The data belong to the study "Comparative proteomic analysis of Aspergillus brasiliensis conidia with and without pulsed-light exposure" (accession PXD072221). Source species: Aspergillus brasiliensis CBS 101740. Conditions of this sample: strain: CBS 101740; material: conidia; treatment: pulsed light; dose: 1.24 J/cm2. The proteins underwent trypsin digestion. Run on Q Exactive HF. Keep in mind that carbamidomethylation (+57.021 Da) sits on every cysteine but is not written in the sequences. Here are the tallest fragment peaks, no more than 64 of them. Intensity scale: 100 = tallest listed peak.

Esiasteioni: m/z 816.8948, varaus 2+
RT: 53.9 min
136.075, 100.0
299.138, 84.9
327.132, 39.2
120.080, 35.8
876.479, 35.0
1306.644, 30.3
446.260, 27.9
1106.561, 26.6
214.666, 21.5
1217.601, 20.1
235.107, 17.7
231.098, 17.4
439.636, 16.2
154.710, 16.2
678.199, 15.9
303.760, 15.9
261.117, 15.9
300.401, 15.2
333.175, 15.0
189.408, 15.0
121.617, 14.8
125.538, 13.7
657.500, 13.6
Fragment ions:
333.18 → y3 +GEK
446.26 → y4 +L
876.48 → y8
1106.56 → y10 +TE
1306.64 → y12 +AE
327.13 → b2 +YY
1217.60 → y11-H2O
299.14 → a2
231.10 → int ET
235.11 → int YA
136.08 → immonium Y
Rank 1: YYAETEGPYLLGEK (prob. 0.90)
Elemental formula: C76H109N15O25 | Monoisotopic mass: 1631.7719 Da | Error: +1.9 ppm | Share of listed intensity explained: 66% | Organism: Aspergillus brasiliensis | Precursor neutral mass: 1631.775 Da